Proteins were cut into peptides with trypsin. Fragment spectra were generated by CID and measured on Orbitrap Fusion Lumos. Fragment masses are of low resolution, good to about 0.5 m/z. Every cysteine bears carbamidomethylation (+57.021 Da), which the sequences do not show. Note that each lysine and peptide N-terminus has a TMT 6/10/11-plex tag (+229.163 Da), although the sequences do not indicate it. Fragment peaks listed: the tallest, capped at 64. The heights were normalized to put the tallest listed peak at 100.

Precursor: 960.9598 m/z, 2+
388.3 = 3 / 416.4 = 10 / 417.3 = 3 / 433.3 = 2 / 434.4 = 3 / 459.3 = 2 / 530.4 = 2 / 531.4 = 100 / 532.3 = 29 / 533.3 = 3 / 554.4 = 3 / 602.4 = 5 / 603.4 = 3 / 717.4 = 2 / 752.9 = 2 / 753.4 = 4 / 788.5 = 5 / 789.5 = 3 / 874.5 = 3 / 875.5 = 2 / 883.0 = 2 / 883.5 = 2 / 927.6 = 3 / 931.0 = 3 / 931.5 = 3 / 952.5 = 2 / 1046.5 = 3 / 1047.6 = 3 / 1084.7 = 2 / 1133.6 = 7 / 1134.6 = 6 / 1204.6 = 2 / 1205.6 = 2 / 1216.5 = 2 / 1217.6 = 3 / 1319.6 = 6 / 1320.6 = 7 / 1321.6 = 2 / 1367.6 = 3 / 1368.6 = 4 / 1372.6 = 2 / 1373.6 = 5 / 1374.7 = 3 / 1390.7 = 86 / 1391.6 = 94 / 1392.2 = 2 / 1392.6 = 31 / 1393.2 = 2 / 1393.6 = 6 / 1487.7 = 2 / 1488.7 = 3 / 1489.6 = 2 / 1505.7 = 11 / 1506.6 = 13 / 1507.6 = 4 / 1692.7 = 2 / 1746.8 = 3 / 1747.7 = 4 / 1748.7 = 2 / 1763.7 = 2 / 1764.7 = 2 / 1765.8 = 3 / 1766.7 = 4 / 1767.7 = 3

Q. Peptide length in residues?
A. A total of 14 residues.

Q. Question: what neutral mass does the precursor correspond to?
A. 1919.905 Da, from (m/z − 1.00728) × 2.

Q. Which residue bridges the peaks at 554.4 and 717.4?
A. For a gap of 163.0, the match is tyrosine (Y), with residue mass 163.1.

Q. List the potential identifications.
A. WDAWSGSNAYHIER
ID confidence: 0.99
Other candidates: nothing close

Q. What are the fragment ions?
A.
417.3,y3
554.4,y4
717.4,y5
1046.5,y9
1319.6,y11
1390.7,y12
1505.7,y13
416.4,b1
531.4,b2
602.4,b3
1204.6,b9
1367.6,b10
1746.8,b13
1373.6,y12-NH3
1488.7,y13-NH3
388.3,a1
532.3,b2 isotope
1374.7,y12-NH3 isotope
1489.6,y13-NH3 isotope
1506.6,y13 isotope